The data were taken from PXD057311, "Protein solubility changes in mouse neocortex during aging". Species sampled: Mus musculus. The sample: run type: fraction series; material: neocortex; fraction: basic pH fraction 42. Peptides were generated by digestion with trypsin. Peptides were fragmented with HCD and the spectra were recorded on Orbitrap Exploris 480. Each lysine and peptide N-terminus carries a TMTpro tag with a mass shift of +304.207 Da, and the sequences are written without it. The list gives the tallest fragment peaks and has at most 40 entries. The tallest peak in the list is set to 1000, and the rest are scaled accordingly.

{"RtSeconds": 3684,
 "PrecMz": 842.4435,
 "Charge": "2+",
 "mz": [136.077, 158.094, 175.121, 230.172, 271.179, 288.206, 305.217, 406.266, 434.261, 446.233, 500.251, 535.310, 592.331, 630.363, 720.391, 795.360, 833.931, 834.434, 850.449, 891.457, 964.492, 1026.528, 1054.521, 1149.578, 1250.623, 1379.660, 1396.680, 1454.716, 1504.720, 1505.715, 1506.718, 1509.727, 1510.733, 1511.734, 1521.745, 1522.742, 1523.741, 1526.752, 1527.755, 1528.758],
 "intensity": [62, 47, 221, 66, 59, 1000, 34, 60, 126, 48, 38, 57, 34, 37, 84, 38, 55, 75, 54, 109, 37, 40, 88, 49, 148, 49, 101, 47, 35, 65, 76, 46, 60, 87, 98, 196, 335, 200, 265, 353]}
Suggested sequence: ETGQNGYLNDIR
Probability: 0.99
Elemental formula: C65[13C]7H115N19[15N]2O25
Explained intensity: 57%
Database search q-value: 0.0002
Source protein: R3H domain-containing protein 2 (R3hdm2, Q80TM6)
Position in protein: 302-313
Species: Mus musculus
Measured neutral mass: 1682.872 Da
Order not fixed by the main ion series: L8-D10
Marked peaks:
mz,ion
175.12,y1
288.21,y2
630.36,y5
850.45,y7
964.49,y8
1149.58,y10
1250.62,y11
434.26,b1
535.31,b2
592.33,b3
720.39,b4
834.43,b5
891.46,b6
1054.52,b7
1396.68,b10
158.09,y1-17
271.18,y2-17
500.25,y4-17
1379.66,b10-17
406.27,a1
1026.53,a7
833.93,p-17^2
136.08,imm. Y
305.22,intact tag